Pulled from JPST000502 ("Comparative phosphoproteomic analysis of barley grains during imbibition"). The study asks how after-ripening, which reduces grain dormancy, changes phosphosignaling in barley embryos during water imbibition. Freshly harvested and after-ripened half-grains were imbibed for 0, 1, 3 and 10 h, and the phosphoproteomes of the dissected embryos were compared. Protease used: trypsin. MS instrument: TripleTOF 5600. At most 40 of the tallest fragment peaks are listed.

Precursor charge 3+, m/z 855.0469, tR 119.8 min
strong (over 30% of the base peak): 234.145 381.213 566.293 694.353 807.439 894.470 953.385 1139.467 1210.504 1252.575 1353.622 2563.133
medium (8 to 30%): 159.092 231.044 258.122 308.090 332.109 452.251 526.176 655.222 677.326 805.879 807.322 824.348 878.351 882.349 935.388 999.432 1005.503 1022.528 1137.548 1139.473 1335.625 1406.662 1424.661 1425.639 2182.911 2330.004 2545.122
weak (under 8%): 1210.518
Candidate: C(gsh)FVGGLAWATDDQSLQNAFSK
Estimated confidence: probable
Theoretical neutral mass: 2562.1155 Da; Explained intensity: 85%; Bond coverage: 15 of 20; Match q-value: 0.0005; Observed mass: 2562.119 Da
Marked peaks: 159.092 -> immonium W | 234.145 -> y2 | 258.122 -> internal AW | 332.109 -> internal TDD | 381.213 -> y3 | 452.251 -> y4 | 566.293 -> y5 | 655.222 -> b3 | 694.353 -> y6 | 805.879 -> y14^2 | 807.439 -> y7 | 882.349 -> b6 | 894.470 -> y8 | 953.385 -> b7 | 1005.503 -> y9-17 | 1022.528 -> y9 | 1137.548 -> y10 | 1139.467 -> b8 | 1210.504 -> b9 | 1252.575 -> y11 | 1335.625 -> y12-18 | 1353.622 -> y12 | 1406.662 -> y13-18 | 1424.661 -> y13 | 2182.911 -> b18 | 2330.004 -> b19 | 2563.133 -> p